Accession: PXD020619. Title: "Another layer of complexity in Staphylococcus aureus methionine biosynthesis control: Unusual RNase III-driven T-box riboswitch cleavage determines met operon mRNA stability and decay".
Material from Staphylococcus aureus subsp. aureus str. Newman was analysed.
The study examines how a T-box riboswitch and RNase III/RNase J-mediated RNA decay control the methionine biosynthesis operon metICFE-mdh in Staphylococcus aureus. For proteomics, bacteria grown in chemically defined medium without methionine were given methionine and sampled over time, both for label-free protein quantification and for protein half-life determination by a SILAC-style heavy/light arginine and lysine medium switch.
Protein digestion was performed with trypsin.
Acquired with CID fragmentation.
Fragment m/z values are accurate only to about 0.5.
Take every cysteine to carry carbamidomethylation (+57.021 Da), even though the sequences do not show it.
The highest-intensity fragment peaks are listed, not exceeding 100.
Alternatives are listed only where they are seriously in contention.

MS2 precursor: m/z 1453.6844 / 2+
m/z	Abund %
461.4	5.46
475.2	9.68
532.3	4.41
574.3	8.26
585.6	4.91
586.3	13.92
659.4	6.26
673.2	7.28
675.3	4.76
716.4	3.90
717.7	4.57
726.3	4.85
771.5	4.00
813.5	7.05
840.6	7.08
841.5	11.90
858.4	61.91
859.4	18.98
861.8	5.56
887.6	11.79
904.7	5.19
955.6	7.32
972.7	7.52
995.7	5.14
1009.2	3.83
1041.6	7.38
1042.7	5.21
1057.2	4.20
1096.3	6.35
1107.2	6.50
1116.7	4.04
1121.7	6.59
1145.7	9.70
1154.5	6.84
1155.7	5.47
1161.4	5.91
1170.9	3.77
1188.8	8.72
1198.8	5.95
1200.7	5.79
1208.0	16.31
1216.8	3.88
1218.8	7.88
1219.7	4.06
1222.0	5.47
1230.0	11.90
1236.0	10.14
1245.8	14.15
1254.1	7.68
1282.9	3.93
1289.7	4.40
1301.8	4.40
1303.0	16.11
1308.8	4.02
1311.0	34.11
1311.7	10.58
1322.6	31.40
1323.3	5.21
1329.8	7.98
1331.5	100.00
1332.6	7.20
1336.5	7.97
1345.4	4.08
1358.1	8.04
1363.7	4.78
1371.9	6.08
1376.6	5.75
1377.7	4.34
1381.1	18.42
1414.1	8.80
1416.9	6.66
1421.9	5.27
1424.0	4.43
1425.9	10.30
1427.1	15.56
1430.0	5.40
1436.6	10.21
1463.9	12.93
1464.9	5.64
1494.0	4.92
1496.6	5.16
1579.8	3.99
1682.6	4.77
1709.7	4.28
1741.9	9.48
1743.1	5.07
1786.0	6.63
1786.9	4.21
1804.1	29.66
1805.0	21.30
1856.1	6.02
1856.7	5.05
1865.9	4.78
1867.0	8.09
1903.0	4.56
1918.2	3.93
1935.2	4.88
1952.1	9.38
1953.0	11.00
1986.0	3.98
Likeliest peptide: GVEYHSANPPLYDSSTFHQTSLGGDVK
Confidence in the match: 99%
Modified residues: none; Mass error: +0.8 ppm; From protein: cysteine-S-conjugate beta-lyase (NWMN_0350, A0A0H3K6W7); Residues: 16-42; Organism: Staphylococcus aureus; Neutral mass: 2905.354 Da; Stretches of unproven order: G1-E3, A7-N8, P10-L11, Y12-D13, Q19-T20, S21-L22, G23-D25, V26-K27
Fragment annotation: {"475.2": "y5", "675.3": "y7", "904.7": "y9", "1041.6": "y10", "1188.8": "y11", "1289.7": "y12", "1463.9": "y14", "1741.9": "y16", "1952.1": "y18", "1230.0": "y23 2+", "1311.0": "y24 2+", "586.3": "b5", "673.2": "b6", "858.4": "b8", "955.6": "b9", "1865.9": "b17", "1331.5": "b25 2+", "887.6": "y9-NH3", "726.3": "b7-H2O", "841.5": "b8-NH3", "1311.7": "b12-NH3", "1986.0": "b18-NH3", "716.4": "a7", "859.4": "b8 iso1", "1042.7": "y10 iso1", "1464.9": "y14 iso1", "1743.1": "y16 iso1", "1953.0": "y18 iso1"}